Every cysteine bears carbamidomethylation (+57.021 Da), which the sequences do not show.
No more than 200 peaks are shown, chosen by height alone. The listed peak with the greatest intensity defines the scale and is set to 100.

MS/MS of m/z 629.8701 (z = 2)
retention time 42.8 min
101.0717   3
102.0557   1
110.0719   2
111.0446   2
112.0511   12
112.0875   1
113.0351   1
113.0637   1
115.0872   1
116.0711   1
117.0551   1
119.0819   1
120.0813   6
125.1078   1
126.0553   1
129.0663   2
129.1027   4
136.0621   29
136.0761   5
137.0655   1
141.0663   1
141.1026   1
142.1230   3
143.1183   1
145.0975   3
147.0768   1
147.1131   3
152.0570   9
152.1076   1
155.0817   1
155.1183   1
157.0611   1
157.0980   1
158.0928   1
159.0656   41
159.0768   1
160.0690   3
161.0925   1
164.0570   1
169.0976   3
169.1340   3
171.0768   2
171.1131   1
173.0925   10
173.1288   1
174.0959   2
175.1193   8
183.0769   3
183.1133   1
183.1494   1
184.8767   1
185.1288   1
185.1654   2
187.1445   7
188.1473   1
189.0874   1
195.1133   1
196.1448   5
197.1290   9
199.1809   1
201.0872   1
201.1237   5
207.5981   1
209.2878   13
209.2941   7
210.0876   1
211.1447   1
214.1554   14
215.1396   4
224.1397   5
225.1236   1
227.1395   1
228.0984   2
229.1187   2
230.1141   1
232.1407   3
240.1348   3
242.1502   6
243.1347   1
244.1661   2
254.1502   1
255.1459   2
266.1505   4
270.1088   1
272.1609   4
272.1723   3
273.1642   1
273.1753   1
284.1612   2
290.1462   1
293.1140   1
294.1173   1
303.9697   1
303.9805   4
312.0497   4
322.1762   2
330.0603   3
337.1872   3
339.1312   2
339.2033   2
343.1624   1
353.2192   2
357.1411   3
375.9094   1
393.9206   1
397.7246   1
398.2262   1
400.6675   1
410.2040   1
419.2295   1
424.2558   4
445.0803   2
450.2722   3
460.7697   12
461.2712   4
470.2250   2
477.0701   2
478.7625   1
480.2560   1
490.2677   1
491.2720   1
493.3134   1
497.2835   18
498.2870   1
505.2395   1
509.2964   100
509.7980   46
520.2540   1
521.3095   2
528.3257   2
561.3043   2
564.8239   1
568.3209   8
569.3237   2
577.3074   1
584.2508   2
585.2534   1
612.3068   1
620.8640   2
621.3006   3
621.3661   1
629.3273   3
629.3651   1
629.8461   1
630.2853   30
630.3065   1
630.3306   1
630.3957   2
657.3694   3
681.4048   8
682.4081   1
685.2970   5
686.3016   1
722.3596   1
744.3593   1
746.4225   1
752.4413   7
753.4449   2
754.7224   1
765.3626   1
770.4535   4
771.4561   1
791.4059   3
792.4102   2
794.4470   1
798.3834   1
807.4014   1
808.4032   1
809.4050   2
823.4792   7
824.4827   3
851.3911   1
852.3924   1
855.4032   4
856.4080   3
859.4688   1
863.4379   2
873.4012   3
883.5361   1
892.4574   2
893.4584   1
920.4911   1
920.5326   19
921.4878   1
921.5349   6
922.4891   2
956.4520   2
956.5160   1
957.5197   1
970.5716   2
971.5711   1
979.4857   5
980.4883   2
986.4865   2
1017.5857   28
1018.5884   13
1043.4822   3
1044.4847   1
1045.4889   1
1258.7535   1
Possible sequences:
#1 QLPPAALAPGAPR [very high]
Modifications: none
Precursor error: +5.0 ppm
Share of listed intensity explained: 49%
Bond coverage: 9 of 12
Organism: Mus musculus
Order not fixed by the main ion series: Q1-L2, P9-A11
Fragment assignments:
101.0717	a1
112.0875	Imm-R-NH3
129.0663	internal GA
141.1026	internal PA-CO
155.0817	internal PG
158.0928	y1-NH3
169.0976	internal PA
175.1193	y1
183.1494	internal LP-CO
185.1288	internal AL
195.1133	internal PP
211.1447	internal LP
214.1554	a2
224.1397	b2-H2O
225.1236	b2-NH3
240.1348	internal PAA
242.1502	b2
255.1459	y2-NH3
266.1505	internal PPA
272.1723	y2
273.1753	y2 isotope
322.1762	b3-NH3
337.1872	internal PPAA
339.2033	b3
353.2192	internal PAAL
419.2295	b4-NH3
424.2558	internal PAALA
450.2722	internal PPAAL
460.7697	y10^2
461.2712	y10^2 isotope
480.2560	y5-NH3
490.2677	b5-NH3
497.2835	y5
498.2870	y5 isotope
509.2964	y11^2
509.7980	y11^2 isotope
521.3095	internal PPAALA
561.3043	b6-NH3
568.3209	y6
569.3237	y6 isotope
620.8640	p-H2O^2
621.3661	p-H2O^2 isotope
681.4048	y7
682.4081	y7 isotope
752.4413	y8
753.4449	y8 isotope
823.4792	y9
824.4827	y9 isotope
920.5326	y10
921.5349	y10 isotope
1017.5857	y11
1018.5884	y11 isotope

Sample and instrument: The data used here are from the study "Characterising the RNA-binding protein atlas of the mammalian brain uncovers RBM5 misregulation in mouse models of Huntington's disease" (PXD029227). The sample is from Mus musculus. Digest: trypsin. Fragmentation was done with HCD.